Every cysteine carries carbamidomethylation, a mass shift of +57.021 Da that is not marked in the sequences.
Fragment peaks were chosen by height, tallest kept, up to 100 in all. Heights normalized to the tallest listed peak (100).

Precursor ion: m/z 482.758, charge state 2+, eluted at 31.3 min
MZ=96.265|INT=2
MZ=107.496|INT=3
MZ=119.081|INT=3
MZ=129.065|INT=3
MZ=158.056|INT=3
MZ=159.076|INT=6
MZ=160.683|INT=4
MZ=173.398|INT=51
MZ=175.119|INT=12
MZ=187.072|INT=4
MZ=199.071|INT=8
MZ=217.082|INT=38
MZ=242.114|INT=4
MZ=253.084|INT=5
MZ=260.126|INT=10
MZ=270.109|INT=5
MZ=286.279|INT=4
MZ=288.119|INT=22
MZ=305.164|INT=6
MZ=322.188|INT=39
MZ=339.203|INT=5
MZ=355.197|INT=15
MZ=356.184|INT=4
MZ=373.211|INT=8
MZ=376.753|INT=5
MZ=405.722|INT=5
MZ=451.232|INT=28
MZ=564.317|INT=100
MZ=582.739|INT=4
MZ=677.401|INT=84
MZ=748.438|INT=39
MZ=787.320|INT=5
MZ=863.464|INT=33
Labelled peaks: y1 +R 175.119, y2 +F 322.188, y3 +E 451.232, y4 +I 564.317, y5 +I 677.401, y5++ 339.203, y6 +A 748.438, y7 +N[+0.9840] 863.464, b2 +TN[+0.9840] 217.082, b3 +A 288.119, y2-NH3 305.164, b2-H2O 199.071, b3-H2O 270.109, a3 260.126, internal-N[+0.9840]A-CO 159.076, internal-N[+0.9840]A 187.072
Leading candidate: TN[+0.9840]AIIEFR (99%)
Modifications: deamidation on N2; Theoretical neutral mass: 963.5025 Da; Share of listed intensity explained: 77%; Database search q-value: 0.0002; From protein: Glucose-6-phosphate 1-dehydrogenase (zwf1, A0A0D8FXE6); Position in protein: 321-328; Species: Ferrimicrobium acidiphilum; Stretches of unproven order: none

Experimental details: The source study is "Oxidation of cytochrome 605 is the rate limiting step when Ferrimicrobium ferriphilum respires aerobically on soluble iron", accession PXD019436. Sample species: Ferrimicrobium acidiphilum DSM 19497. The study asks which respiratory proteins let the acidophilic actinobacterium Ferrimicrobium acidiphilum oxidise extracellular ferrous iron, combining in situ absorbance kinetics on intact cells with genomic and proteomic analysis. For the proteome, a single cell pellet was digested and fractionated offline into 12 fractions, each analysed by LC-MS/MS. Sample conditions: run type: fraction series; strain: DSM 19497; material: cells; fraction: basic reverse phase fraction 06. Proteins were digested with trypsin. Run on Orbitrap Fusion, fragmented with HCD.